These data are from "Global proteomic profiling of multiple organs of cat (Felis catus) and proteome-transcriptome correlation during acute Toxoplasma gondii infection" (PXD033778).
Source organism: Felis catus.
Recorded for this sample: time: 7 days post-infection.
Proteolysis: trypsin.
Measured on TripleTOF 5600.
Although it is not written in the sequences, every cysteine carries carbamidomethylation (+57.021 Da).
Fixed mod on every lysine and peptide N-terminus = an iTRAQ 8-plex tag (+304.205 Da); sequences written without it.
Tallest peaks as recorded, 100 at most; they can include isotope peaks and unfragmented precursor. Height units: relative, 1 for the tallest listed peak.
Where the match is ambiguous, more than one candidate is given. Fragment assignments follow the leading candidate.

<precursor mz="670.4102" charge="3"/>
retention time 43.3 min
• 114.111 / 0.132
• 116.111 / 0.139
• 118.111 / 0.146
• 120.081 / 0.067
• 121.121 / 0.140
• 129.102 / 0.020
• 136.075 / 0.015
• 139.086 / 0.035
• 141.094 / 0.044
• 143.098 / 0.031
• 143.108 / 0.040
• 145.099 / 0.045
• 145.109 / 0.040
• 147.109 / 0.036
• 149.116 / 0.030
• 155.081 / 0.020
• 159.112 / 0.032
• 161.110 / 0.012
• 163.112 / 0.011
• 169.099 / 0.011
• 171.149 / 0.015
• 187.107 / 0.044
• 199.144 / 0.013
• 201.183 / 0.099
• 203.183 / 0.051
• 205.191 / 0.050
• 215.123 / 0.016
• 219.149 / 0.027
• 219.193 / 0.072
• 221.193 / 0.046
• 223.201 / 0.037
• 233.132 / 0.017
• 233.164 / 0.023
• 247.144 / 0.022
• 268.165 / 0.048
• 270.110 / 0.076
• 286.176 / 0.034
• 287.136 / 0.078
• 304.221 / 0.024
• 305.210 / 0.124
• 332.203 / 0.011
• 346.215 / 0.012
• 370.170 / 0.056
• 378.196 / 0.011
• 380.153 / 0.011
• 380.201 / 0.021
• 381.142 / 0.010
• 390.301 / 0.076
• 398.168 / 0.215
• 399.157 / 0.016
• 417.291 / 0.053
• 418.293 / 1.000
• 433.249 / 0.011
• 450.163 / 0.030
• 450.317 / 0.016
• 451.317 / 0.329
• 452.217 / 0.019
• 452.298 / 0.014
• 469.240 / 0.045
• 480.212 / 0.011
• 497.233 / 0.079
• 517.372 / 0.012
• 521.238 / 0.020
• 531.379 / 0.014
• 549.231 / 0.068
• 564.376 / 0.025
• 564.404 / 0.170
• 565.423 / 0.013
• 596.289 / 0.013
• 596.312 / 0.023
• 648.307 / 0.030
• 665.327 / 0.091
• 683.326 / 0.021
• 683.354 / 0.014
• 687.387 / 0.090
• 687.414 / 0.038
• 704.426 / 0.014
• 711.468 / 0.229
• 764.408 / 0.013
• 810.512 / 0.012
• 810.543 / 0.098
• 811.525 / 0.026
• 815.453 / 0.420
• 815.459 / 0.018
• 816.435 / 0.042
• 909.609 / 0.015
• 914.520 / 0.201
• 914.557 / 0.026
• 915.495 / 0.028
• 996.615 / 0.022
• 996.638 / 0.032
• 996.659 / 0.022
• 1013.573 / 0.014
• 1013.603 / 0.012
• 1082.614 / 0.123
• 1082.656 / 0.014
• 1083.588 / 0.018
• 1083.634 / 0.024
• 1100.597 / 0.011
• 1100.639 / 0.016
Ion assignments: {"114.111": "tag reporter", "116.111": "tag reporter", "118.111": "tag reporter", "121.121": "tag reporter", "155.081": "PG internal", "159.112": "VS-CO internal", "169.099": "VS-H2O internal", "171.149": "VV-CO internal", "187.107": "VS internal", "199.144": "VV internal", "219.149": "VF-CO internal", "247.144": "VF internal", "268.165": "VVS-H2O internal", "270.110": "PGD internal", "286.176": "VVS internal", "346.215": "VVF internal", "390.301": "a1", "398.168": "PGDQ internal", "418.293": "b1", "451.317": "y1", "497.233": "PGDQV internal", "564.404": "y2", "687.387": "b4", "711.468": "y3", "810.543": "y4", "815.459": "b5", "909.609": "y5", "914.520": "b6", "996.638": "y6", "1013.603": "b7", "1082.614": "b8-H2O", "1083.588": "b8-NH3", "1100.639": "b8"}
Candidates:
#1 IPGDQVVSVVFIK | 99%
Modifications: only the fixed ones | Elemental formula: C80[13C]14H157N21[15N]2O24 | Theoretical neutral mass: 2008.2182 Da | Precursor mass error: -4.7 ppm | Intensity explained: 60% | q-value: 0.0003 | Protein: Heparan sulfate proteoglycan 2 (HSPG2, A0ABI8AJX6) | Position in protein: 126-138 | Protein's organism: Felis catus | Measured neutral mass: 2008.209 Da | Stretches of unproven order: P2-D4